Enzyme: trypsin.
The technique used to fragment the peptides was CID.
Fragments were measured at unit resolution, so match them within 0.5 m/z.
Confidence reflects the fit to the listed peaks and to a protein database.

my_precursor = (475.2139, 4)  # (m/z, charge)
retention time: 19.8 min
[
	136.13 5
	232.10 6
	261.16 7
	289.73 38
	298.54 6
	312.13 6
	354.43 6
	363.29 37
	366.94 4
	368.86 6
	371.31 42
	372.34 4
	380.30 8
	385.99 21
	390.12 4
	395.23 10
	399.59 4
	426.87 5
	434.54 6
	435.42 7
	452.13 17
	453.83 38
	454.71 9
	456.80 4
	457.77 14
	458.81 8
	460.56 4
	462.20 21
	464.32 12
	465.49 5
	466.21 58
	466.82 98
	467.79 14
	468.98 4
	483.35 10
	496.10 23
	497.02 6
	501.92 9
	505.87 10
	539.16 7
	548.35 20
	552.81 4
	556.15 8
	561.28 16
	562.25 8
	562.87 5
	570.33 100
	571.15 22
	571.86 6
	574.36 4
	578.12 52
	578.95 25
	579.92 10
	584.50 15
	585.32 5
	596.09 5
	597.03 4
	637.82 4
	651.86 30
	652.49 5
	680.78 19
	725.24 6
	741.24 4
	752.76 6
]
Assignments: 232.10 -> y(2), 395.23 -> y(3), 452.13 -> y(4), 725.24 -> b(6), 363.29 -> b(6)^2+, 462.20 -> b(8)^2+, 505.87 -> b(9)^2+, 570.33 -> b(10)^2+, 680.78 -> b(12)^2+, 464.32 -> b(4)-H2O, 561.28 -> b(10)-H2O^2+, 651.86 -> y(12)^2+ or b(11)^2+, 136.13 -> Y immonium, 465.49 -> b(4)-H2O M+1
Rank 1: KSEHNEPTSEYGSGYGR
How sure: 99%
Next best: -
Modifications: none; Monoisotopic mass: 1896.8238 Da; Precursor mass error: +1.4 ppm; Share of listed intensity explained: 30%; Cleavages seen: 8 of 16; Precursor neutral mass: 1896.826 Da